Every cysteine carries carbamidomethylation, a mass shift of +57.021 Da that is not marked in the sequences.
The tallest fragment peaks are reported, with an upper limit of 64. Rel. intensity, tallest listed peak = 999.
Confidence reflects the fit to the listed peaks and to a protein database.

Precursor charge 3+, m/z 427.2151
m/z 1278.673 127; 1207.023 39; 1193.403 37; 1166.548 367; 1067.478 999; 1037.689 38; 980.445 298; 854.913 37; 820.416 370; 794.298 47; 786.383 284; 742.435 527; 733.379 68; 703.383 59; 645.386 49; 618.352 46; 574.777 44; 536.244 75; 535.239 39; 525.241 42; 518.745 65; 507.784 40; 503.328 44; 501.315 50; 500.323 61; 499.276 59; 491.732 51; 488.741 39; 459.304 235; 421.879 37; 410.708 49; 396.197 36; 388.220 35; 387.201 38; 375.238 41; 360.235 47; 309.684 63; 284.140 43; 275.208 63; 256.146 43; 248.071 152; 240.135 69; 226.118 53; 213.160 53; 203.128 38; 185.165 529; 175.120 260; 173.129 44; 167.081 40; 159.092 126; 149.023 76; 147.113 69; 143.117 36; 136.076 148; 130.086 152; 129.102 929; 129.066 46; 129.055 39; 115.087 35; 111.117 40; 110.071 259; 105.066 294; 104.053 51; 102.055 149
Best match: IVSCSDDKTVR, probability 0.99
PTMs: only the fixed ones; Monoisotopic mass: 1278.6238 Da; Share of listed intensity explained: 39%; Protein's organism: Nematostella vectensis; Measured neutral mass: 1278.623 Da; Residues whose order the peaks leave open: T9-V10
Explained peaks:
y1+ 175.120
y3+ 375.238
y4+ 503.328
y5+ 618.352
y5++ 309.684
y6+ 733.379
y7+ 820.416
y7++ 410.708
y8+ 980.445
y9+ 1067.478
y10+ 1166.548
b2+ 213.160
y9-H2O++ 525.241
y10-H2O++ 574.777
a2+ 185.165

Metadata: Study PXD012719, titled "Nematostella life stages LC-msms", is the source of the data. Sample: Nematostella vectensis. Protease for the digest: trypsin. Data acquired on Q Exactive. Where isotope peaks gave a fragment's charge, it was converted to its singly charged m/z.